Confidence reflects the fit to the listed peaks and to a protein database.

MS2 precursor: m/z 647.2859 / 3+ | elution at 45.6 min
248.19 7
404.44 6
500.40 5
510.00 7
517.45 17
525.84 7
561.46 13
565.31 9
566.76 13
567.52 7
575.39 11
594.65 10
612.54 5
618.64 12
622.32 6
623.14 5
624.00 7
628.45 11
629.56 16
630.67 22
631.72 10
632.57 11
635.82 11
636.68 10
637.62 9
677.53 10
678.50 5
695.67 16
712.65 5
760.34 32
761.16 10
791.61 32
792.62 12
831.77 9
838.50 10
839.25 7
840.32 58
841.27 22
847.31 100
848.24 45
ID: SC(+57.02)C(+71.04)EEQNKVNC(+57.02)LQTR
Probability: 75%
Other candidates: something unlisted, 25%
Peak annotations:
- 847.31: y13^2
- 760.34: y12^2
- 791.61: y6
- 517.45: y4
- 695.67: y11^2
- 618.64: y14^3
- 792.62: y6 M+1
- 575.39: b9^2
- 632.57: b10^2
- 677.53: y5
- 565.31: y13^3
- 510.00: y8^2
- 248.19: b2
- 525.84: b8^2
- 404.44: y3
- 712.65: b11^2
- 500.40: y4-NH3
- 678.50: y5 M+1

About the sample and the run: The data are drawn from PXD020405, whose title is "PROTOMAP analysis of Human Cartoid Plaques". Sample source (organism): Homo sapiens. The study compares the proteome of ruptured (ulcerated) regions of human carotid atherosclerotic plaques with stable plaque tissue from the same specimens, using the PROTOMAP approach. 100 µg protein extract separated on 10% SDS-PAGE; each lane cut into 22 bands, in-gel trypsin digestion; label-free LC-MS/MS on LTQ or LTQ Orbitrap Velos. Sample conditions: material: carotid atherosclerotic plaque tissue; clinical group: carotid atherosclerosis; method: SDS-PAGE in-gel tryptic digest, label-free LC-MS/MS; fraction: gel band 6. The protease used was trypsin. Spectra were acquired by CID fragmentation. Fragment masses are of low resolution, good to about 0.5 m/z.